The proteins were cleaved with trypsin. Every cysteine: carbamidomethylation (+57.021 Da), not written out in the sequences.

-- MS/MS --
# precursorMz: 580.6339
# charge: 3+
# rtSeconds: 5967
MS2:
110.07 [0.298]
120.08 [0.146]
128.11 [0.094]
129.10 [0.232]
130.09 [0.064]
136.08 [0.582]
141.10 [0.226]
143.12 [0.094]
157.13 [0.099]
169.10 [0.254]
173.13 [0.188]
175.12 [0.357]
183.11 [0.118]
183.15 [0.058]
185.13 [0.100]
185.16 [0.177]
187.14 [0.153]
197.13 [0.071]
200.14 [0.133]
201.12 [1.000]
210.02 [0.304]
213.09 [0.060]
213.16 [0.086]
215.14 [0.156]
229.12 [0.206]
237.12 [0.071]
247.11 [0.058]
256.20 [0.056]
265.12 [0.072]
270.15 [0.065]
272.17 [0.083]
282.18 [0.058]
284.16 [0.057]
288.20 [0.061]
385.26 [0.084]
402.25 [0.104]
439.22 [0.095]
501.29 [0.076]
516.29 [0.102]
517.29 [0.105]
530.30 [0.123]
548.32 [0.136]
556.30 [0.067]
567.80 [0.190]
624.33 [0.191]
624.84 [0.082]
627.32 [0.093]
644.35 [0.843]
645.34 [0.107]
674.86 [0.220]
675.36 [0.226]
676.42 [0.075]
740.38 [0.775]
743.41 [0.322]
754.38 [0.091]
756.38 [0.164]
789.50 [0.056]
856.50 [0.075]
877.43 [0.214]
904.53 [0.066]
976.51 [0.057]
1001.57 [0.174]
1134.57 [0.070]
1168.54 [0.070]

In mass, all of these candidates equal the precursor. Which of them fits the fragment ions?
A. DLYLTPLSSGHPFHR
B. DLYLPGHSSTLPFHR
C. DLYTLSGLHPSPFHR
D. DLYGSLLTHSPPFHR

C, i.e. DLYTLSGLHPSPFHR. Matched b and y ions per candidate: 7 for A, 5 for B, 11 for C and 8 for D.

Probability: 99%
Fragment matches: a2 at 201.12, y6 at 740.38, immonium Y at 136.08, y1 at 175.12, immonium H at 110.07, y12^2+ isotope at 675.36, y12^2+ at 674.86, y7 at 877.43, b2 at 229.12, y11^2+ at 624.33, y10^2+ at 567.80, y13^2+ at 756.38, int. TL at 215.14, int. TL-CO at 187.14, immonium F at 120.08, y7^2+ at 439.22, int. YT at 265.12, int. TL-H2O at 197.13, int. YT-CO at 237.12, y10 at 1134.57, y4 at 556.30, int. YT-H2O at 247.11